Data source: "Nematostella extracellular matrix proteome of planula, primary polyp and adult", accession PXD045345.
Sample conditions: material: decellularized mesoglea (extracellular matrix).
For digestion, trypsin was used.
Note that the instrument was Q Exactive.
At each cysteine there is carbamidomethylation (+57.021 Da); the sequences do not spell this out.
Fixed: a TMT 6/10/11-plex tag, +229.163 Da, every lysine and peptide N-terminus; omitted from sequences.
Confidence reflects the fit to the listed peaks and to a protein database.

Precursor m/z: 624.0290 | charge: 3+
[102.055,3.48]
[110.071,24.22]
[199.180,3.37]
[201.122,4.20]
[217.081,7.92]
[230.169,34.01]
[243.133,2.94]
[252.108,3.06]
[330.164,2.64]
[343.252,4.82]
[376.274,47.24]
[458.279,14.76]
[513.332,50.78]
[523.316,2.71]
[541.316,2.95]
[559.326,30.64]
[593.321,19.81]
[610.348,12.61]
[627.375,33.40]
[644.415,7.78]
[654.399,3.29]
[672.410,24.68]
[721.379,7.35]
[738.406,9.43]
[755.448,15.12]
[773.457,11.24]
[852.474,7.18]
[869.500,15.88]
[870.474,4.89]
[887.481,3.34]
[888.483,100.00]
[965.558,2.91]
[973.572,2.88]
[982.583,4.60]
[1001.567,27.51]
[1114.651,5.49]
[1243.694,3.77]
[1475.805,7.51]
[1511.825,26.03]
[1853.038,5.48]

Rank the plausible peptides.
{"LDTITDIIENHK": "99%"}

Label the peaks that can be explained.
888.483 b6, 513.332 y2, 376.274 y1, 230.169 intact tag, 627.375 y3, 559.326 b3, 1001.567 b7, 672.410 b4, 110.071 H immonium, 869.500 y5, 755.448 b5-H2O, 458.279 b2, 610.348 y3-NH3, 773.457 b5, 738.406 y4-H2O, 217.081 internal DT, 644.415 a4, 852.474 y5-NH3, 1114.651 b8, 870.474 b6-H2O, 343.252 b1, 982.583 y6, 1243.694 b9, 102.055 E immonium, 654.399 b4-H2O, 252.108 internal NH, 541.316 b3-H2O, 243.133 internal IE, 965.558 y6-NH3, 973.572 a7, 330.164 internal DTI

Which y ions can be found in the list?
y1, y2, y3, y5 and y6.

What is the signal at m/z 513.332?
At m/z 513.332: y2, corresponding to the last 2 residues (HK), charge 1+.

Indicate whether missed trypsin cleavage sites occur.
Missed sites: 0.

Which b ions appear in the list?
b1, b2, b3, b4, b5, b6, b7, b8 and b9.